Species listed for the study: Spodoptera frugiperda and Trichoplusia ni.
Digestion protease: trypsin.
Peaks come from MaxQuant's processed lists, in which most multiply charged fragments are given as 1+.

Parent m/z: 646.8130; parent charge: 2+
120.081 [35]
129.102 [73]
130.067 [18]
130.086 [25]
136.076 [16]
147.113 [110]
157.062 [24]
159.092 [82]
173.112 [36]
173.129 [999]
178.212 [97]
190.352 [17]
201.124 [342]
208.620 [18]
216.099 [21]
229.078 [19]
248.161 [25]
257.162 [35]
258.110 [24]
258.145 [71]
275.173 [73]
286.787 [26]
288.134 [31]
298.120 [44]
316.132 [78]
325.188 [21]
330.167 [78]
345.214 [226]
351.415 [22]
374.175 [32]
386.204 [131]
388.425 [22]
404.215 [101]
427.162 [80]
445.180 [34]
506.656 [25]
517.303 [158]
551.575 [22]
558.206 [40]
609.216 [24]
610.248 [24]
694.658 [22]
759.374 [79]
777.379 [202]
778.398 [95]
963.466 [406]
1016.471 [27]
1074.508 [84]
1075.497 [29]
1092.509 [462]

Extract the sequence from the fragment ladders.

Precursor m/z 646.8130, charge 2+, neutral mass 1291.611 Da.

The y series goes from the C-terminus, and its starting value is water plus a proton (19.018):
y1 147.113: +128.095 = K
y2 275.173: +128.060 = Q
y3 404.215: +129.042 = E
y4 517.303: +113.088 = L/I
y6 777.379: +260.076 = possibly E + M (order not shown)
y7 963.466: +186.087 = W
y8 1092.509: +129.043 = E
Going from the last y ion to the whole peptide (MH+): 200.11 = possibly L/I + S, or T + V (order not shown)

b ladder (N-terminus first), start = proton (1.007):
b2 201.124: +200.117 = possibly L/I + S, or T + V (order not shown)
b3 330.167: +129.043 = E

Together the steps give [200.117]EW[260.076]LEQK, with each open stretch written as its mass. I and L are not distinguished.

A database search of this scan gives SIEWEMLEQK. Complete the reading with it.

- SI: calculated 200.116, observed 200.117
- EM: calculated 260.083, observed 260.076
The peptide's calculated mass is 1291.612 Da.

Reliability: 99%
Peak labels:
| m/z | ion |
|---|---|
| 129.102 | y1-H2O |
| 130.086 | y1-NH3 |
| 147.113 | y1 |
| 159.092 | immonium W |
| 173.129 | a2 |
| 201.124 | b2 |
| 257.162 | y2-H2O |
| 258.110 | int(EQ) |
| 258.145 | y2-NH3 |
| 275.173 | y2 |
| 288.134 | int(EW-CO) |
| 298.120 | int(EW-H2O) |
| 316.132 | int(EW) |
| 330.167 | b3 |
| 374.175 | int(EML) |
| 386.204 | y3-H2O |
| 404.215 | y3 |
| 517.303 | y4 |
| 759.374 | y6-H2O |
| 777.379 | y6 |
| 963.466 | y7 |
| 1074.508 | y8-H2O |
| 1092.509 | y8 |